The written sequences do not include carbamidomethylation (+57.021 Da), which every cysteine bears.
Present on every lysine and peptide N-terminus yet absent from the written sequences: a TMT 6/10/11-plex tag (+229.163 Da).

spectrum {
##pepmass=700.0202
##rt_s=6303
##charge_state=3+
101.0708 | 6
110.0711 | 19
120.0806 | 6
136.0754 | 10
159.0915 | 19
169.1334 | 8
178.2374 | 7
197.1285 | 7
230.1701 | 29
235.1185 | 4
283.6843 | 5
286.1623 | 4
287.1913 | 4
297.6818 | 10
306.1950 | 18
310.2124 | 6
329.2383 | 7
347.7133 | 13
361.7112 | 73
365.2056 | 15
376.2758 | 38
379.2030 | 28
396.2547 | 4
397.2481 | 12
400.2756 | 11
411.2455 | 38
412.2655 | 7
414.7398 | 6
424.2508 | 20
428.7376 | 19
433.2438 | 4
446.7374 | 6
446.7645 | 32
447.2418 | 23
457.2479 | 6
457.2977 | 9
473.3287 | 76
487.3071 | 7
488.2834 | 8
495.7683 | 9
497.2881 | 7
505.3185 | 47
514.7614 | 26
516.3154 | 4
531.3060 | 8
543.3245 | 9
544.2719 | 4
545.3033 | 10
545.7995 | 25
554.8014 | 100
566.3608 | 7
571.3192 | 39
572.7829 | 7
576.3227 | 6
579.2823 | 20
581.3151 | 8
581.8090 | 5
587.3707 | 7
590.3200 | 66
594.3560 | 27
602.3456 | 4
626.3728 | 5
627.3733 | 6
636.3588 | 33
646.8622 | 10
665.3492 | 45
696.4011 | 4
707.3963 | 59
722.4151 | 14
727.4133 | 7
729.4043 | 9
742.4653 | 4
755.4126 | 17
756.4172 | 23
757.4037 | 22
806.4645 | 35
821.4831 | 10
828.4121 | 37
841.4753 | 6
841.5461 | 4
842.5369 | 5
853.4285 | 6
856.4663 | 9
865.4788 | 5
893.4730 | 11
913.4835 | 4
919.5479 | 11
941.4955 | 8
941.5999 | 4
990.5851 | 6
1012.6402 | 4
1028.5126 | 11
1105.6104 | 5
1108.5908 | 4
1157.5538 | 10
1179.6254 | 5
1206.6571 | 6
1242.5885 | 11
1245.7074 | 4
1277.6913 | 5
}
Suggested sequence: GHFWVGDELYCEK
Estimated confidence: 99%
PTMs: only the fixed ones
Molecular formula: C91[13C]8H142N20[15N]2O26S
Mass error: -0.4 ppm
Explained intensity: 34%
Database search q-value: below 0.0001
Marked peaks: 376.2758 (y1), 505.3185 (y2), 665.3492 (y3), 828.4121 (y4), 941.4955 (y5), 1242.5885 (y8), 287.1913 (b1), 424.2508 (b2), 571.3192 (b3), 286.1623 (b3++), 757.4037 (b4), 379.2030 (b4++), 856.4663 (b5), 428.7376 (b5++), 913.4835 (b6), 457.2479 (b6++), 1028.5126 (b7), 514.7614 (b7++), 1157.5538 (b8), 579.2823 (b8++), 487.3071 (y2-H2O), 396.2547 (a2), 543.3245 (a3), 729.4043 (a4), 110.0711 (immonium H), 120.0806 (immonium F), 136.0754 (immonium Y), 159.0915 (immonium W), 230.1701 (tag ion)
Looks chimeric with: GLGHQVATDALVAMEK, 3+, precursor 700.06. Ions: 400.2756 (b2), 457.2977 (b3), 594.3560 (b4), 636.3588 (y3), 707.3963 (y4), 722.4151 (b5), 806.4645 (y5), 821.4831 (b6), 919.5479 (y6), 990.5851 (y7), 1105.6104 (y8), 1108.5908 (b9), 1179.6254 (b10), 1206.6571 (y9), 1277.6913 (y10)

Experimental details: The sample under study is from Felis catus. Sample conditions: material: kidney medulla. Proteins were proteolysed with trypsin. The mass spectrometer used for acquisition was Orbitrap Fusion Lumos.